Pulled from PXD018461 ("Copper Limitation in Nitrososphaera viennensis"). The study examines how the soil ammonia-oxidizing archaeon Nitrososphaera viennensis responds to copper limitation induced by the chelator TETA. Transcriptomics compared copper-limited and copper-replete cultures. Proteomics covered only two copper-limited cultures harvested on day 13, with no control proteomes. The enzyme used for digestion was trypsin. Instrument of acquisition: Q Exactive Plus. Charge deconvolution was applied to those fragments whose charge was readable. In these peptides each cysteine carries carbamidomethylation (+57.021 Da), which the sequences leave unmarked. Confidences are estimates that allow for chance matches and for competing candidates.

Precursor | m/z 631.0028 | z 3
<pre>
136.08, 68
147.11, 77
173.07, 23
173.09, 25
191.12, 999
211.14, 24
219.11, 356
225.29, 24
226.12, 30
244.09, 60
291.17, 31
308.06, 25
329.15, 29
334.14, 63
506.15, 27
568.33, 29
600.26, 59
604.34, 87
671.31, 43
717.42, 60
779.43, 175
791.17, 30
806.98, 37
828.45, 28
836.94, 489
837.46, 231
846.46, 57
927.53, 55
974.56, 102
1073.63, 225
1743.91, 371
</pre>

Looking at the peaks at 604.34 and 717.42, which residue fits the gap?
Gap: 113.08 | Match: leucine or isoleucine (L/I) | Residue mass: 113.08

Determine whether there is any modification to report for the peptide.
No.

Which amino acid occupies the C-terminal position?
Lysine, written K.

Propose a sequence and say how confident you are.
FADGAEQVVKELSQNKK
Match confidence: 0.99

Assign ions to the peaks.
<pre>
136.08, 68 [none]
147.11, 77 [y_1]
173.07, 23 [none]
173.09, 25 [none]
191.12, 999 [a_2]
211.14, 24 [none]
219.11, 356 [b_2]
225.29, 24 [none]
226.12, 30 [none]
244.09, 60 [internal ADG]
291.17, 31 [none]
308.06, 25 [none]
329.15, 29 [internal AEQ]
334.14, 63 [b_3]
506.15, 27 [none]
568.33, 29 [none]
600.26, 59 [none]
604.34, 87 [y_5]
671.31, 43 [none]
717.42, 60 [y_6]
779.43, 175 [y_14 2+]
791.17, 30 [none]
806.98, 37 [none]
828.45, 28 [y_7-H2O]
836.94, 489 [y_15 2+]
837.46, 231 [none]
846.46, 57 [y_7]
927.53, 55 [none]
974.56, 102 [y_8]
1073.63, 225 [y_9]
1743.91, 371 [y_16]
</pre>

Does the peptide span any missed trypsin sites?
2 altogether: after K10 and K16.

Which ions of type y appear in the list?
y1, y5, y6, y7, y8, y9, y14, y15 and y16.

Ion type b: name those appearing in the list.
b2 and b3.